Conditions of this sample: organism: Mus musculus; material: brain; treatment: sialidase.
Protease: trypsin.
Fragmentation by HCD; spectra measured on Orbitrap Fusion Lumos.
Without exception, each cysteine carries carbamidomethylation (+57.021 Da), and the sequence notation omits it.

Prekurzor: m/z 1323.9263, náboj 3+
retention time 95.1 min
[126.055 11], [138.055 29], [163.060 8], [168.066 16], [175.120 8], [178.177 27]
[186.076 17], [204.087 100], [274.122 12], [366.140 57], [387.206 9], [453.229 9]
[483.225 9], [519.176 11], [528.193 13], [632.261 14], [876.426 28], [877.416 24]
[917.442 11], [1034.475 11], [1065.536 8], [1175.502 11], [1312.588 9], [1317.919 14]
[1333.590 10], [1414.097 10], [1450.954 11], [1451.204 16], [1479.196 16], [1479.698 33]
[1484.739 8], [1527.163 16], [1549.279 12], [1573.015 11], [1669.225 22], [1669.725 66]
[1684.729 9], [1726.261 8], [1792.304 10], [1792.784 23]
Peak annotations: 175.12 is y1 | 274.12 is b3 | 387.21 is b4 | 453.23 is y3 | 917.44 is b9 | 1034.48 is y19 2+ | 1065.54 is y9 | 1317.92 is precursor-H2O 3+ | 1527.16 is y28 2+ | 1792.78 is y16-H2O
Possible sequences:
* MAAISESNIN(deam)LCGSHCGVSIGEDGPSQ(deam)MALEDLAMFR 0.25
Observed mass: 3968.757 Da